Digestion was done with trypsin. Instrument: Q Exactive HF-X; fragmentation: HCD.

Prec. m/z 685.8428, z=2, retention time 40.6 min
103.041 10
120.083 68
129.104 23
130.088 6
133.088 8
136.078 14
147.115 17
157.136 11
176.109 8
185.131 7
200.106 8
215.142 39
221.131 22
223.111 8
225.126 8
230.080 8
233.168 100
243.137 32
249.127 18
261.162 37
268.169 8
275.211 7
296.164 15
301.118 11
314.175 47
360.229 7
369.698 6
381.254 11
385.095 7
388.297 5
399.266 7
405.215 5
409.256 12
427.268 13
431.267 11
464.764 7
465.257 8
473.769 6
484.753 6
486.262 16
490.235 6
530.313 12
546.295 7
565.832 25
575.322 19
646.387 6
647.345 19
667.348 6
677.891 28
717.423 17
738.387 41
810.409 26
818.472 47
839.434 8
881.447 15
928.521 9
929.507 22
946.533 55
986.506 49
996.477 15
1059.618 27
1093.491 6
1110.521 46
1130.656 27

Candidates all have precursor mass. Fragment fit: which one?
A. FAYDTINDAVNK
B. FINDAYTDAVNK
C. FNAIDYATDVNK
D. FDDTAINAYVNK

FINDAYTDAVNK (B).

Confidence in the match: 99%
Fragment ions: 147.115 [y1], 360.229 [y3], 431.267 [y4], 546.295 [y5], 647.345 [y6], 810.409 [y7], 881.447 [y8], 996.477 [y9], 261.162 [b2], 490.235 [b4], 1110.521 [b10], 129.104 [y1-18], 130.088 [y1-17], 1093.491 [b10-17], 233.168 [a2], 301.118 [NDA internal], 120.083 [Imm-F], 136.078 [Imm-Y]